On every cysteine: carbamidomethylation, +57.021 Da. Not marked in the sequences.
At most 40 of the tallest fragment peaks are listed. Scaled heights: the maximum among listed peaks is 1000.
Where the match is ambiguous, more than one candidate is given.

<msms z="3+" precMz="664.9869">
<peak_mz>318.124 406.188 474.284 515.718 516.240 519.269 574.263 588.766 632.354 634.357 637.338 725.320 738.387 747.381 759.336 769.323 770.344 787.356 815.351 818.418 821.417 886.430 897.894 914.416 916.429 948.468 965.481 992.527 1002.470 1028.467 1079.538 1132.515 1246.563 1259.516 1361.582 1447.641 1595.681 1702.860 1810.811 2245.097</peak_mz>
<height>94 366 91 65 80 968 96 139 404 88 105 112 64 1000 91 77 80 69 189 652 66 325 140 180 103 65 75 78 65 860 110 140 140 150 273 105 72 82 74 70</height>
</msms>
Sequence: VDVHFCGVNFADILACR, almost certain, 99%
PTMs: only the fixed ones | Precursor mass error: +2.1 ppm | Matched intensity: 68% | Bond coverage: 8 of 16 | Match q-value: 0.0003 | Protein: Quinone oxidoreductase-like protein 2 (Cryzl2, Q3UNZ8) | Organism: Mus musculus
Labelled peaks: 747.381 = y6 | 519.269 = y4 | 1028.467 = b9 | 818.418 = y7 | 632.354 = y5 | 406.188 = y3 | 1361.582 = b12 | 815.351 = b7 | 914.416 = b8 | 1246.563 = b11 | 1079.538 = y9 | 318.124 = y2-17 | 965.481 = y8 | 787.356 = a7 | 948.468 = y8-17

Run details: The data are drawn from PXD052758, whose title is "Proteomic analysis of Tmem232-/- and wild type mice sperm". Taxon: Mus musculus. Conditions of this sample: material: sperm from caudal epididymis; time: 8 weeks old; multiplexed genotypes: Tmem232 knockout and wild type. Enzyme: trypsin. MS/MS acquired on timsTOF Pro. Peaks come from MaxQuant's processed lists, in which most multiply charged fragments are given as 1+.